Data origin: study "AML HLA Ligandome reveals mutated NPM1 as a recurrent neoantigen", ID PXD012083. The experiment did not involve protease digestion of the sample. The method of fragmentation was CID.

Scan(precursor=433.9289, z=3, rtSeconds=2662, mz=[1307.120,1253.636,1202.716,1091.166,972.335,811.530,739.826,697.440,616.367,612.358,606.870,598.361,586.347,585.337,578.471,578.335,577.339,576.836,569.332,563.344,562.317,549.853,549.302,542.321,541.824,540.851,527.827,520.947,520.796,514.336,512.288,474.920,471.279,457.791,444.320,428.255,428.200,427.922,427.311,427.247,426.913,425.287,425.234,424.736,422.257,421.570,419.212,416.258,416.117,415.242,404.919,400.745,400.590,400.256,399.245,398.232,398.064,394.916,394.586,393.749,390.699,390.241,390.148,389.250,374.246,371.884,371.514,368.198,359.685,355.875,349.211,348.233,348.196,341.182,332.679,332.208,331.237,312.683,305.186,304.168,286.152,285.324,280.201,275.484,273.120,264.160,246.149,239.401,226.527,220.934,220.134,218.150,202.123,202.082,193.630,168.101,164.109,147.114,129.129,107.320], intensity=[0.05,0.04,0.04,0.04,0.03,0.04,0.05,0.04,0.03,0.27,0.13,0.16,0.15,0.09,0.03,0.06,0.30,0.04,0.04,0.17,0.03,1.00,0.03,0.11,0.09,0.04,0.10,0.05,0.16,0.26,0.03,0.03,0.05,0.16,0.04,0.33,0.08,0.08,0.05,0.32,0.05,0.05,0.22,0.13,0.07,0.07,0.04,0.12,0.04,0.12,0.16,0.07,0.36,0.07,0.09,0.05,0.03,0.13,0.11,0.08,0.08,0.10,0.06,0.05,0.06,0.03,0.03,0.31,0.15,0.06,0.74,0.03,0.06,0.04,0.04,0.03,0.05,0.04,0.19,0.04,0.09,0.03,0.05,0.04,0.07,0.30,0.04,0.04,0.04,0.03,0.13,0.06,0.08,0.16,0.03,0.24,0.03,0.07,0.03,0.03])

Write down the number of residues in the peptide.
12 residues long.

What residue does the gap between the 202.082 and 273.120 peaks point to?
The gap comes to 71.038. The residue that fits is alanine (A), residue mass 71.037.

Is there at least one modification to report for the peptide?
The answer is no.

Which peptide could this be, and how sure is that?
SNALKRGEIIAK
Confidence: 99%
Alternative assignments: none

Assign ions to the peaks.
| m/z | ion |
|---|---|
| 147.11 | y1 |
| 202.08 | b2 |
| 218.15 | y2 |
| 273.12 | b3 |
| 331.24 | y3 |
| 368.20 | b4-H2O |
| 393.75 | y7^2 |
| 404.92 | y11^3 |
| 427.92 | precursor-H2O^3 |
| 428.26 | precursor-NH3^3 |
| 444.32 | y4 |
| 457.79 | y8^2 |
| 514.34 | y9^2 |
| 540.85 | y10-H2O^2 |
| 541.82 | b10^2 |
| 542.32 | b10^2+i |
| 549.85 | y10^2 |
| 577.34 | b11^2 |
| 598.36 | y11-NH3^2 |
| 606.87 | y11^2 |